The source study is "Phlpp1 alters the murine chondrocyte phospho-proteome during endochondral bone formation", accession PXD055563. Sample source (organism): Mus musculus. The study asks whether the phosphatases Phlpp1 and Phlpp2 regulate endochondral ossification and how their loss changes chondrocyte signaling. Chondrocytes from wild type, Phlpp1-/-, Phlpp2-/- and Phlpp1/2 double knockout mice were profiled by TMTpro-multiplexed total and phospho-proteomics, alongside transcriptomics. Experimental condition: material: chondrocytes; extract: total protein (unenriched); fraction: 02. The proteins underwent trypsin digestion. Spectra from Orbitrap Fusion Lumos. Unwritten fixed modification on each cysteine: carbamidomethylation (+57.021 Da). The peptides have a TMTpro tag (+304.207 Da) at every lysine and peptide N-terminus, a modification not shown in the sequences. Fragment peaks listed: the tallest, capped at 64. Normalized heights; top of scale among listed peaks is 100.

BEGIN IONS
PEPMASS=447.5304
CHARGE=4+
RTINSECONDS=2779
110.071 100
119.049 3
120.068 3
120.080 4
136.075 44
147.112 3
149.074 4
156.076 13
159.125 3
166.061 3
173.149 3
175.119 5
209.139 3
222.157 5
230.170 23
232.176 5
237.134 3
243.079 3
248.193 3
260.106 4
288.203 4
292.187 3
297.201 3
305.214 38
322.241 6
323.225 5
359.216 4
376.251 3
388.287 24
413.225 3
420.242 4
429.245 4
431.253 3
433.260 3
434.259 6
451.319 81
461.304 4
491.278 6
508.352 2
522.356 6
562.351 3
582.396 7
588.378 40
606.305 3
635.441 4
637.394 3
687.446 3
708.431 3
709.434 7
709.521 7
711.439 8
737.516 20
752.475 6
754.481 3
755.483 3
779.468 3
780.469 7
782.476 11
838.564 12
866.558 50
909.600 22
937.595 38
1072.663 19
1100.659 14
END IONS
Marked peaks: 451.319: y1 | 588.378: y2 | 687.446: y3 | 737.516: b1 | 866.558: b2 | 937.595: b3 | 1100.659: b4 | 709.521: a1 | 838.564: a2 | 909.600: a3 | 1072.663: a4 | 209.139: internal-VH-CO | 237.134: internal-VH | 110.071: H immonium | 136.075: Y immonium | 305.214: whole tag
Top candidate: KEAYVHK
Assignment confidence: confident, 99%
Could also be: nothing close
Modified residues: only the fixed ones
Formula: C64[13C]21H138N14[15N]6O20
Theoretical neutral mass: 1786.0923 Da
Matched intensity: 66%
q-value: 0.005
Order not fixed by the main ion series: none